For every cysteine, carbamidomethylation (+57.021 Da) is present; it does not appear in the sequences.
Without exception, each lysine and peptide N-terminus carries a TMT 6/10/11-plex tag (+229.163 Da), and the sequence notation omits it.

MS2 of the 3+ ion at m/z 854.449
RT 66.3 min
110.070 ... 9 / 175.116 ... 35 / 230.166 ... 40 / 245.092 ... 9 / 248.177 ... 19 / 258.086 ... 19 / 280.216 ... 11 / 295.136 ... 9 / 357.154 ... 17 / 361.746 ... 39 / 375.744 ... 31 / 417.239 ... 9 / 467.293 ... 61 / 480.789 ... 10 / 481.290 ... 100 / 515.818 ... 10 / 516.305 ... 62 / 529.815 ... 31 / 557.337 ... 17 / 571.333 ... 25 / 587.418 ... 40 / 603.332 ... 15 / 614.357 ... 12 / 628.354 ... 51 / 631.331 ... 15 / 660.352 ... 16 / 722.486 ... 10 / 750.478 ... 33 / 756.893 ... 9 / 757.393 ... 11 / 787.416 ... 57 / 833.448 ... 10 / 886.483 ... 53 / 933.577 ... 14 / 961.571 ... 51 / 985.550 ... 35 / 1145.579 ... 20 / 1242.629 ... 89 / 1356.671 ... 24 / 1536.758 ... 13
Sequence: KYPNPM(ox)NPCVVGVDVLER
ID confidence: very strong, 99%
Share of listed intensity explained: 73% | Species: Mus musculus | Observed mass: 2560.325 Da | Order not shown by the fragments: P3-N4, G12-V13, L16-E17
Peaks accounted for: 175.116 is y1, 230.166 is whole tag, 245.092 is int(PM(ox)), 258.086 is int(PC), 357.154 is int(PCV), 375.744 is b2++, 417.239 is y3, 481.290 is b4++, 516.305 is y4, 529.815 is b5++, 587.418 is b1, 603.332 is b6++, 631.331 is y5, 660.352 is b7++, 722.486 is a2, 750.478 is b2, 787.416 is y7, 886.483 is y8, 933.577 is a4, 961.571 is b4, 985.550 is y9, 1145.579 is y10, 1242.629 is y11, 1356.671 is y12, 1536.758 is y14-CH4SO

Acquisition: The sample was prepared from Mus musculus. Experimental condition: run type: fraction series; material: striatum; mixed conditions: vehicle + L-dopa and sitagliptin + L-dopa; fraction: fraction 07. Enzyme used for proteolysis: trypsin. Which instrument and fragmentation? Orbitrap Exploris 240 and HCD.